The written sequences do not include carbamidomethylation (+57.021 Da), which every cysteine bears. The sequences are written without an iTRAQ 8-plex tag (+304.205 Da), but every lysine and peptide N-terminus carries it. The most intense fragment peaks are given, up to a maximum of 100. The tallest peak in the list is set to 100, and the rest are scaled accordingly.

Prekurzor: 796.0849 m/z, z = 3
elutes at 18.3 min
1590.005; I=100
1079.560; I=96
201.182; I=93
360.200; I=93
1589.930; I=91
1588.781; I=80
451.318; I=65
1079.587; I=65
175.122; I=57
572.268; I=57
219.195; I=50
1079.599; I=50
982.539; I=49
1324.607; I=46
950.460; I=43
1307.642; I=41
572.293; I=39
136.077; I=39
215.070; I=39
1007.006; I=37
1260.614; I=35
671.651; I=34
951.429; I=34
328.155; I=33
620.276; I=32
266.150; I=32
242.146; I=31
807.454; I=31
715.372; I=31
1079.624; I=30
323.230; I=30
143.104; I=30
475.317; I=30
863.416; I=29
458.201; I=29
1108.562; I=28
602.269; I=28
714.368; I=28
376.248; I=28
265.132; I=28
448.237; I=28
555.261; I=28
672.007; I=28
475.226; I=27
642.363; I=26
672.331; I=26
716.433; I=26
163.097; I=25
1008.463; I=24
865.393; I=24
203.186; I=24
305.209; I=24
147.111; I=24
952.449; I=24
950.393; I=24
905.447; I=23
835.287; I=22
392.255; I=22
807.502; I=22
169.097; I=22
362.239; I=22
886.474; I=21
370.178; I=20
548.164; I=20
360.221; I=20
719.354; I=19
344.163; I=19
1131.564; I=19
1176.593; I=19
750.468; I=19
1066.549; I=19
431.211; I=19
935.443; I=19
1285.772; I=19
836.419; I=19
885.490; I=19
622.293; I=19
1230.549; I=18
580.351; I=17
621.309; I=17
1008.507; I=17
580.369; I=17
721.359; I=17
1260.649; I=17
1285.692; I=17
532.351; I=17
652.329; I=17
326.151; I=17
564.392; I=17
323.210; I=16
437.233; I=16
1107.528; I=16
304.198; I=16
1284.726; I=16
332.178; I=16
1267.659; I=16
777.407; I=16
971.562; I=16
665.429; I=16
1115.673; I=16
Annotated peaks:
175.12,y1
715.37,y6
885.49,y8
982.54,y9
1079.59,y10
1267.66,y12
721.36,y14²⁺
362.24,b1
475.32,b2
532.35,b3
716.43,b5
1176.59,b11
1307.64,b12
370.18,y3-NH3
Best match: GIGPSAGTSSGMPPAVITNPDR
Assignment confidence: 0.90
Mass error: +2.7 ppm
Matched intensity: 14%
Bond coverage: 12 of 21
Protein: non-specific serine/threonine protein kinase (Ahy_B01g054965, A0A445AUM5)
Protein's organism: Arachis hypogaea

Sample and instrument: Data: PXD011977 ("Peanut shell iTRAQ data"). Taxon: Arachis hypogaea. Recorded for this sample: run type: fraction series; material: shell; extract: high-pH reversed-phase peptide fraction; itraq channels: mixed treatment conditions. Enzyme used for proteolysis: trypsin. Which instrument? TripleTOF 5600.